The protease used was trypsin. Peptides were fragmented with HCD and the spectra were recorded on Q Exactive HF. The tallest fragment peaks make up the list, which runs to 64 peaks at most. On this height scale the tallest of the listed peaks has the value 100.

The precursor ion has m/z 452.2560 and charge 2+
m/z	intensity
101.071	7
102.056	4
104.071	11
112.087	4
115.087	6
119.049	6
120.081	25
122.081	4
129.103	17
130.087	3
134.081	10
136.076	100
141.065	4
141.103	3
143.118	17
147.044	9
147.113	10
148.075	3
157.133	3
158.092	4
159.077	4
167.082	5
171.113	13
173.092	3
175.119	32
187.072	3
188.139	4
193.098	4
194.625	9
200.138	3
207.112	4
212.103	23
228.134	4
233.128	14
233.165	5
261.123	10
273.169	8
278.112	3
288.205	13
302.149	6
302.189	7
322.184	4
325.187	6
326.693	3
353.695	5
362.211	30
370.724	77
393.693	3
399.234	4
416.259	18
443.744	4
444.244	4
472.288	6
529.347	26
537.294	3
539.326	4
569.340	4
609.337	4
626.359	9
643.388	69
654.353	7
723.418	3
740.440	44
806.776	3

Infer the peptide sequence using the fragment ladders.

Precursor record: m/z 452.2560 | charge 2+ | neutral mass 902.497 Da.

y-ion series, C-terminus onward, starting at 19.018 (water plus a proton):
y1 175.119: +156.101 = R
y2 288.205: +113.086 = L/I
y3 416.259: +128.054 = Q
y4 529.347: +113.088 = L/I
y5 643.388: +114.041 = N
y6 740.440: +97.052 = P
Last y -> MH+ (whole peptide): 163.06 = Y

For the matched peptide, YPNLQLR, the calculated mass is 902.497 Da. The mass differences alone cannot distinguish L from I.

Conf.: 0.99
Matched peaks:
- 101.071: immonium Q
- 112.087: immonium R-17
- 136.076: immonium Y
- 158.092: y1-17
- 175.119: y1
- 200.138: NL-28 internal
- 212.103: PN internal
- 228.134: NL internal
- 233.128: a2
- 261.123: b2
- 288.205: y2
- 325.187: PNL internal
- 362.211: y6-17^2
- 370.724: y6^2
- 399.234: y3-17
- 416.259: y3
- 443.744: parent-17^2
- 529.347: y4
- 626.359: y5-17
- 643.388: y5
- 723.418: y6-17
- 740.440: y6